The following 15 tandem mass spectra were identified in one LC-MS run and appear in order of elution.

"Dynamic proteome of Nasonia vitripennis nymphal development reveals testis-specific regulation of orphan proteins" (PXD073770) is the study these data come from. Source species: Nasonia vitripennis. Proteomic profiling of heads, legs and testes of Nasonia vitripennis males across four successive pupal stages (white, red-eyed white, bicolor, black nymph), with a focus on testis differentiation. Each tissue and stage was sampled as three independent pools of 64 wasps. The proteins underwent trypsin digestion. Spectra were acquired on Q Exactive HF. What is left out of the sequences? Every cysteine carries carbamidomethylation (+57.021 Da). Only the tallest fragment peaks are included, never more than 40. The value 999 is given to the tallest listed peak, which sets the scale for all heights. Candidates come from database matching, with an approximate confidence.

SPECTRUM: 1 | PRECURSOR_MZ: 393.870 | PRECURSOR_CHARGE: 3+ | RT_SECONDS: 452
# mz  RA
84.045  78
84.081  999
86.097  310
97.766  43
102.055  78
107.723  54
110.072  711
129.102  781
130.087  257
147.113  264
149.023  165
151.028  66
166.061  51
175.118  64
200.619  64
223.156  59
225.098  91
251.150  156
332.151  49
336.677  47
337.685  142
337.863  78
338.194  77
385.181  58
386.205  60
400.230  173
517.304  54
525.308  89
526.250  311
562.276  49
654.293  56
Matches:
#1 KHEMHLQEK (confidence 90%)
Molecular formula: C50H82N16O15S; Backbone bonds with an ion: 3 of 8
Assigned peaks: {"immonium E-H2O": 84.045, "immonium K-NH3": 84.081, "immonium L/I": 86.097, "immonium E": 102.055, "immonium H": 110.072, "y(1)-H2O+": 129.102, "y(1)-NH3+": 130.087, "y(1)+": 147.113, "b(5)++": 332.151, "y(3)-H2O+": 386.205, "y(4)+": 517.304, "b(4)+": 526.250}

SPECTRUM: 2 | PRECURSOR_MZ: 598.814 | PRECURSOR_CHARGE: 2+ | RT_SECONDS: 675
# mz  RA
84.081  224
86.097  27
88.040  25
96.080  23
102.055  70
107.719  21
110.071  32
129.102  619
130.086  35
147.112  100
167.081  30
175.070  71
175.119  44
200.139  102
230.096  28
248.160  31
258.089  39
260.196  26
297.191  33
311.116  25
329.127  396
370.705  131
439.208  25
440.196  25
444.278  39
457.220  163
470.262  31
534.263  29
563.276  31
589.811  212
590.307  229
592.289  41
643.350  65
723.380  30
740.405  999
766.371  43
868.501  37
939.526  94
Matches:
#1 CPAKPPTGAAAR (confidence 90%)
Molecular formula: C50H85N17O15S; Backbone bonds with an ion: 5 of 11; Species: Nasonia vitripennis
Assigned peaks: {"immonium K-NH3": 84.081, "y(1)+": 175.119, "int AK": 200.139, "a(2)+": 230.096, "b(2)+": 258.089, "int PAK": 297.191, "b(3)-H2O+": 311.116, "b(3)+": 329.127, "y(8)++": 370.705, "b(4)-H2O+": 439.208, "b(4)-NH3+": 440.196, "b(4)+": 457.220, "p-H2O++": 589.811, "p-NH3++": 590.307, "y(7)+": 643.350, "y(8)-NH3+": 723.380, "y(8)+": 740.405, "y(9)+": 868.501, "y(10)+": 939.526}

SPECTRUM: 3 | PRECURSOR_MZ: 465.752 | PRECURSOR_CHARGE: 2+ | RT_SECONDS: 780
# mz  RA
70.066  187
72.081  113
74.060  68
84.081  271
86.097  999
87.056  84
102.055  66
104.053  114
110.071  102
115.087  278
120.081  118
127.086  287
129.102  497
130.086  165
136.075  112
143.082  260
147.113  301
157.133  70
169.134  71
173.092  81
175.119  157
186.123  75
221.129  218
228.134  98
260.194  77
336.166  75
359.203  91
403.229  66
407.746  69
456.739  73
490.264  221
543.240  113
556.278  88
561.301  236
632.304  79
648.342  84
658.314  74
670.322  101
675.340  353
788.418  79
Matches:
#1 AALNASANAK (confidence 99%)
Molecular formula: C38H67N13O14; Backbone bonds with an ion: 6 of 9; Species: Nasonia vitripennis
Assigned peaks: {"immonium K-NH3": 84.081, "immonium L/I": 86.097, "immonium N": 87.056, "a(2)+": 115.087, "y(1)-H2O+": 129.102, "y(1)-NH3+": 130.086, "b(2)+": 143.082, "y(1)+": 147.113, "int LN": 228.134, "y(4)+": 403.229, "y(5)+": 490.264, "y(6)+": 561.301, "y(7)-NH3+": 658.314, "y(7)+": 675.340, "y(8)+": 788.418}

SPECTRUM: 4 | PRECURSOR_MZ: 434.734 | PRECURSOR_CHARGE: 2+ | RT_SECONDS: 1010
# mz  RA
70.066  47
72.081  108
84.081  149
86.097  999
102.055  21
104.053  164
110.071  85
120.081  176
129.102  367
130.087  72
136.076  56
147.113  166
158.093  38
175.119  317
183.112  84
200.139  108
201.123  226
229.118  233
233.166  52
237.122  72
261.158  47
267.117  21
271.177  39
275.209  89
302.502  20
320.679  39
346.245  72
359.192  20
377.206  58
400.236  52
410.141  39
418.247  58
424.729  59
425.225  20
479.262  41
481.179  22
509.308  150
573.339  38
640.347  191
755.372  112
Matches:
#1 LDMYAKK (confidence 99%)
Molecular formula: C39H65N9O11S; Backbone bonds with an ion: 6 of 6; Species: Nasonia vitripennis
Assigned peaks: {"immonium K-NH3": 84.081, "immonium L/I": 86.097, "immonium M": 104.053, "y(1)-H2O+": 129.102, "y(1)-NH3+": 130.087, "immonium Y": 136.076, "y(1)+": 147.113, "int AK": 200.139, "a(2)+": 201.123, "b(2)+": 229.118, "y(2)+": 275.209, "y(5)++": 320.679, "y(3)+": 346.245, "int DMY": 410.141, "int DMYA": 481.179, "y(4)+": 509.308, "y(5)+": 640.347, "y(6)+": 755.372}

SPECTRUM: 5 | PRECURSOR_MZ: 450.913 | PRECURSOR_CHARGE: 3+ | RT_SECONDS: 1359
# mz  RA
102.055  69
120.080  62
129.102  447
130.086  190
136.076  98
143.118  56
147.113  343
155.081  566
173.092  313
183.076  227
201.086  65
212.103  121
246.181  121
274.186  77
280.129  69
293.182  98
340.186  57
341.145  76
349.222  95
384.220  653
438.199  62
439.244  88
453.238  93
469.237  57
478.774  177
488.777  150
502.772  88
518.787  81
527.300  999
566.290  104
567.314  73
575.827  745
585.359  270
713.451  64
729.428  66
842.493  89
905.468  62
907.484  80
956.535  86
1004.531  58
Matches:
#1 EAPPNEKPEIVK (confidence 99%)
Molecular formula: C60H99N15O20; Backbone bonds with an ion: 8 of 11; Species: Nasonia vitripennis
Assigned peaks: {"a(1)+": 102.055, "y(1)-H2O+": 129.102, "y(1)-NH3+": 130.086, "y(1)+": 147.113, "a(2)+": 173.092, "b(2)-H2O+": 183.076, "b(2)+": 201.086, "int PN": 212.103, "y(2)+": 246.181, "b(3)-H2O+": 280.129, "y(5)++": 293.182, "int PEI": 340.186, "int PNE": 341.145, "y(10)+++": 384.220, "int PPNE": 438.199, "int PNEK": 469.237, "y(8)++": 478.774, "y(9)-NH3++": 518.787, "y(9)++": 527.300, "int PPNEK": 566.290, "y(10)-NH3++": 567.314, "y(10)++": 575.827, "y(5)+": 585.359, "y(6)+": 713.451, "y(7)+": 842.493, "y(8)+": 956.535}

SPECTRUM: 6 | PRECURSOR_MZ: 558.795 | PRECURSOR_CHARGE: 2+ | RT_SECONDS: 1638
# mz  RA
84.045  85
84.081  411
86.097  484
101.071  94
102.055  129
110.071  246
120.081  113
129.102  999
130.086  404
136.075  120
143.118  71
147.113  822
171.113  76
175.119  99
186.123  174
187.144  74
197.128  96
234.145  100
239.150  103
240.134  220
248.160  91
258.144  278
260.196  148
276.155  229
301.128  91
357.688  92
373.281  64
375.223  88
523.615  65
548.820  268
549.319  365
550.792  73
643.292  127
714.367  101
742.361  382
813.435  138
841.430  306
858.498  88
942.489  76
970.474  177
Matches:
#1 GRWENVVEK (confidence 99%)
Molecular formula: C49H77N15O15; Backbone bonds with an ion: 4 of 8; Species: Nasonia vitripennis
Assigned peaks: {"immonium E-H2O": 84.045, "immonium K-NH3": 84.081, "immonium E": 102.055, "y(1)-H2O+": 129.102, "y(1)-NH3+": 130.086, "y(1)+": 147.113, "y(2)-H2O+": 258.144, "y(2)+": 276.155, "y(3)+": 375.223, "b(5)+": 643.292, "a(6)+": 714.367, "b(6)+": 742.361, "a(7)+": 813.435, "b(7)+": 841.430, "b(8)+": 970.474}

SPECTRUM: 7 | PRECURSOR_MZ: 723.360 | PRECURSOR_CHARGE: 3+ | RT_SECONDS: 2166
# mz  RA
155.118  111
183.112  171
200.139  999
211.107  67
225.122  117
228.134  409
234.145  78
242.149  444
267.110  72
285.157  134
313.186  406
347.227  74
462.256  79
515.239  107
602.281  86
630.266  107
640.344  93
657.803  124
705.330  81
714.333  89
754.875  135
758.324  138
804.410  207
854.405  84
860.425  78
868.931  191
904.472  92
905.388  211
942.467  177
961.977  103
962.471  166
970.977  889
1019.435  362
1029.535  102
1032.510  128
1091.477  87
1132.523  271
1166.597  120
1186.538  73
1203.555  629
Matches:
#1 NLGFEVNDLHNSTHKDISK (confidence 99%)
Molecular formula: C93H146N28O32; Backbone bonds with an ion: 11 of 18; Species: Nasonia vitripennis
Assigned peaks: {"a(2)+": 200.139, "b(2)-NH3+": 211.107, "b(2)+": 228.134, "y(2)+": 234.145, "b(3)+": 285.157, "y(3)+": 347.227, "y(4)+": 462.256, "y(11)++": 640.344, "y(13)++": 754.875, "y(14)++": 804.410, "y(15)-NH3++": 860.425, "y(15)++": 868.931, "y(16)++": 942.467, "y(17)-H2O++": 961.977, "y(17)-NH3++": 962.471, "y(17)++": 970.977, "y(9)+": 1029.535, "y(10)+": 1166.597}

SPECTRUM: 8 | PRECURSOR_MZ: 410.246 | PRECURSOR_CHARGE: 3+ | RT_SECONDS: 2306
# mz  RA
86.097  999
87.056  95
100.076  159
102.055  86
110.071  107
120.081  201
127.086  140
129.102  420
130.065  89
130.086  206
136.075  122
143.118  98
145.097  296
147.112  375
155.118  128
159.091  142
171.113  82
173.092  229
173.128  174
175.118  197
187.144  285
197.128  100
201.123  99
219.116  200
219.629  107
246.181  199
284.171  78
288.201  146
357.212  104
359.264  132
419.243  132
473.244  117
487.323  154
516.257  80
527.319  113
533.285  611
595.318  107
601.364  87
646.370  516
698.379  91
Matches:
#1 KLDLGTNGAIVK (confidence 99%)
Molecular formula: C54H97N15O17; Backbone bonds with an ion: 7 of 11; Species: Nasonia vitripennis
Assigned peaks: {"immonium L/I": 86.097, "immonium N": 87.056, "y(1)-H2O+": 129.102, "y(1)-NH3+": 130.086, "y(1)+": 147.112, "y(2)+": 246.181, "b(3)+": 357.212, "y(3)+": 359.264, "y(5)+": 487.323, "b(5)+": 527.319, "y(6)+": 601.364}

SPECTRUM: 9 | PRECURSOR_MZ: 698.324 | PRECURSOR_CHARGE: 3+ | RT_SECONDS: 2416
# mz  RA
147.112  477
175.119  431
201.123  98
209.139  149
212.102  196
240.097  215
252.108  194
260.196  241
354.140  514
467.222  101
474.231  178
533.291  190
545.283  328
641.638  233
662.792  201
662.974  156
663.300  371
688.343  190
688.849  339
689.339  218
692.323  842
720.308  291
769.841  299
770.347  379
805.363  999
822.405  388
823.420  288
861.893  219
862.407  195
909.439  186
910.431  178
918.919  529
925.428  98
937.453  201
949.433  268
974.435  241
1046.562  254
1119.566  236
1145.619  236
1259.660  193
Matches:
#1 QQNLAVDRGEYNCPLCR (confidence 99%)
Molecular formula: C85H137N29O29S2; Backbone bonds with an ion: 8 of 16
Assigned peaks: {"y(1)+": 175.119, "b(2)-NH3+": 240.097, "b(3)-NH3+": 354.140, "b(4)-NH3+": 467.222, "y(4)+": 545.283, "y(10)++": 662.792, "p-H2O+++": 692.323, "y(11)++": 720.308, "y(12)++": 769.841, "y(12)++ isotope": 770.347, "y(13)++": 805.363, "y(14)++": 861.893, "y(15)++": 918.919, "y(16)-NH3++": 974.435}

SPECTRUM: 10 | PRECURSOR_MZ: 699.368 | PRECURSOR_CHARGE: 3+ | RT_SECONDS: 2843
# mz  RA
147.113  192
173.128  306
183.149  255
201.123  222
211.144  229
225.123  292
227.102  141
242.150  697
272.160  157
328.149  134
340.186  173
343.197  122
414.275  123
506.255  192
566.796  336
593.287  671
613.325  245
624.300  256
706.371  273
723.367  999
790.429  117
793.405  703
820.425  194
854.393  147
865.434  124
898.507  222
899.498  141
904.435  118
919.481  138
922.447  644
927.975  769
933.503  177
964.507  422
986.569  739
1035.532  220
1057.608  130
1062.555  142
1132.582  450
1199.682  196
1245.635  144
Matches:
#1 LQPGPKEDVPLESLSTNGSK (confidence 99%)
Molecular formula: C90H150N24O33; Backbone bonds with an ion: 10 of 19
Assigned peaks: {"y(1)+": 147.113, "int SL-CO": 173.128, "int PL-CO": 183.149, "int SL": 201.123, "int PL": 211.144, "b(2)-NH3+": 225.123, "b(2)+": 242.150, "int PLE": 340.186, "y(5)+": 506.255, "y(11)++": 566.796, "y(6)+": 593.287, "int PGPKED": 624.300, "y(7)+": 706.371, "y(8)+": 793.405, "b(8)+": 865.434, "y(9)-H2O+": 904.435, "y(9)+": 922.447, "y(18)++": 927.975, "b(9)+": 964.507, "y(10)+": 1035.532, "y(11)+": 1132.582}

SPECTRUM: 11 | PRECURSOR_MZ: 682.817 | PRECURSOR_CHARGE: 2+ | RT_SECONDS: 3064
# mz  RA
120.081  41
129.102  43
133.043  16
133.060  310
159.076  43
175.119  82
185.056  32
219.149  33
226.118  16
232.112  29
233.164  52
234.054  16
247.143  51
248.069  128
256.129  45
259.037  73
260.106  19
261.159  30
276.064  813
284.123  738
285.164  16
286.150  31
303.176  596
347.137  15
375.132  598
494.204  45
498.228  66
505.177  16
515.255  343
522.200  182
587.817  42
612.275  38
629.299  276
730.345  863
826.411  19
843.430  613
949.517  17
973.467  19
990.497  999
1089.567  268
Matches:
#1 DCVFITNPDQR (confidence 99%)
Molecular formula: C57H89N17O20S; Backbone bonds with an ion: 8 of 10; Species: Nasonia vitripennis
Assigned peaks: {"immonium F": 120.081, "immonium C(cam)": 133.043, "y(1)+": 175.119, "int VF-CO": 219.149, "int CV-CO": 232.112, "int FI-CO": 233.164, "int VF": 247.143, "a(2)+": 248.069, "int CV": 260.106, "int FI": 261.159, "b(2)+": 276.064, "y(2)-H2O+": 285.164, "y(2)-NH3+": 286.150, "y(2)+": 303.176, "a(3)+": 347.137, "b(3)+": 375.132, "a(4)+": 494.204, "y(4)-NH3+": 498.228, "y(4)+": 515.255, "b(4)+": 522.200, "y(5)-NH3+": 612.275, "y(5)+": 629.299, "y(6)+": 730.345, "y(7)-NH3+": 826.411, "y(7)+": 843.430, "y(8)-NH3+": 973.467, "y(8)+": 990.497, "y(9)+": 1089.567}

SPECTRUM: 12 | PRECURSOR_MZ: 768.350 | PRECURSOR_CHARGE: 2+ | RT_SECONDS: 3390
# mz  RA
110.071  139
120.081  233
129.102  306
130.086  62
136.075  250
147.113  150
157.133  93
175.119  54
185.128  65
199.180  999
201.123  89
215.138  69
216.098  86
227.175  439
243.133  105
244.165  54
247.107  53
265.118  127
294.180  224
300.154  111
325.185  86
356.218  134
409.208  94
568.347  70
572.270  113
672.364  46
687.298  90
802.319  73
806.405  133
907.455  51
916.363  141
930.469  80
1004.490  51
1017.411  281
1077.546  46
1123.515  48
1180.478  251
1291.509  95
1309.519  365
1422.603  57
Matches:
#1 IIEYTNDDYDFK (confidence 99%)
Molecular formula: C70H98N14O25; Backbone bonds with an ion: 11 of 11
Assigned peaks: {"immonium F": 120.081, "y(1)-H2O+": 129.102, "y(1)-NH3+": 130.086, "immonium Y": 136.075, "y(1)+": 147.113, "a(2)+": 199.180, "int IE-CO": 215.138, "int TN": 216.098, "b(2)+": 227.175, "int IE": 243.133, "int YT-H2O": 247.107, "int YT": 265.118, "y(2)+": 294.180, "b(3)+": 356.218, "y(3)+": 409.208, "y(4)+": 572.270, "y(5)+": 687.298, "y(6)+": 802.319, "y(7)+": 916.363, "y(8)+": 1017.411, "y(9)+": 1180.478, "y(10)-H2O+": 1291.509, "y(10)+": 1309.519, "y(11)+": 1422.603}

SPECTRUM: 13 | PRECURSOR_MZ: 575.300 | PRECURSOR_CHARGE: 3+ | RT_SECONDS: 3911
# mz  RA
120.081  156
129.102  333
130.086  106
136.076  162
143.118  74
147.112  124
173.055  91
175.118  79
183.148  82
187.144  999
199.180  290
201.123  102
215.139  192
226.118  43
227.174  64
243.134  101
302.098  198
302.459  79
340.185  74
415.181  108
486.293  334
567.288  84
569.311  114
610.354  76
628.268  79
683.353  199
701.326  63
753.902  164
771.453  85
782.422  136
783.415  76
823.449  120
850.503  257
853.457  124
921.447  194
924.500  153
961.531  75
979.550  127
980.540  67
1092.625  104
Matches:
#1 CPSIATAVAAVNSLHGR (confidence 90%)
Molecular formula: C72H122N24O23S; Backbone bonds with an ion: 7 of 16
Assigned peaks: {"y(1)+": 175.118, "y(5)+": 569.311, "y(6)+": 683.353, "b(7)+": 701.326, "y(7)+": 782.422, "y(8)+": 853.457, "y(9)+": 924.500}

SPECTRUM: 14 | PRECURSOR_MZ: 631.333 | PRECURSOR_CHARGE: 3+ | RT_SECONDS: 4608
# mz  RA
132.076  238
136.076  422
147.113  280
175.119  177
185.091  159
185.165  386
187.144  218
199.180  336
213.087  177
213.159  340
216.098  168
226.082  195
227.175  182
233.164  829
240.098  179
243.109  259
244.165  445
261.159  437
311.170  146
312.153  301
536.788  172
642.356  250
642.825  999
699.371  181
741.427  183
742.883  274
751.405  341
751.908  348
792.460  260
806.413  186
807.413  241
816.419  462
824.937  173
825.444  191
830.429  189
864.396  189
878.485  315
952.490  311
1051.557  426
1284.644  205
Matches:
#1 FLFSLPDGHHVEIGPAR (confidence 99%)
Molecular formula: C88H130N24O23; Backbone bonds with an ion: 9 of 16
Assigned peaks: {"y(1)+": 175.119, "int PD-CO": 185.091, "int PD": 213.087, "a(2)+": 233.164, "b(2)+": 261.159, "y(10)++": 536.788, "y(6)+": 642.356, "y(12)++": 642.825, "y(13)++": 699.371, "y(7)+": 741.427, "y(14)++": 742.883, "y(15)-H2O++": 807.413, "y(15)++": 816.419, "y(8)+": 878.485, "y(12)+": 1284.644}

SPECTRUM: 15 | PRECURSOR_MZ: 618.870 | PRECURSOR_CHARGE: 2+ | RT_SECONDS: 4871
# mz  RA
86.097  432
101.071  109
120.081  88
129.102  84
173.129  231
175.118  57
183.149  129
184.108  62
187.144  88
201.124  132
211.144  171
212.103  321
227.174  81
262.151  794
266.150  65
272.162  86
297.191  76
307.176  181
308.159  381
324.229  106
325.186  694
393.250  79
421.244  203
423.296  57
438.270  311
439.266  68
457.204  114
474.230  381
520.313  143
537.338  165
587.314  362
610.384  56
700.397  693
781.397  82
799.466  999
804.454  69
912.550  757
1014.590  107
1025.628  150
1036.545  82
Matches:
#1 NPLLVLLPDSR (confidence 99%)
Molecular formula: C56H97N15O16; Backbone bonds with an ion: 8 of 10
Assigned peaks: {"immonium L/I": 86.097, "y(1)+": 175.118, "int PL-CO": 183.149, "a(2)+": 184.108, "int PL": 211.144, "b(2)+": 212.103, "int LL": 227.174, "y(2)+": 262.151, "a(3)+": 297.191, "b(3)-H2O+": 307.176, "b(3)-NH3+": 308.159, "int PLL": 324.229, "b(3)+": 325.186, "b(4)-NH3+": 421.244, "int PLLV": 423.296, "b(4)+": 438.270, "y(4)-NH3+": 457.204, "y(4)+": 474.230, "b(5)-NH3+": 520.313, "b(5)+": 537.338, "y(5)+": 587.314, "y(6)+": 700.397, "y(7)+": 799.466, "y(8)+": 912.550, "y(9)+": 1025.628}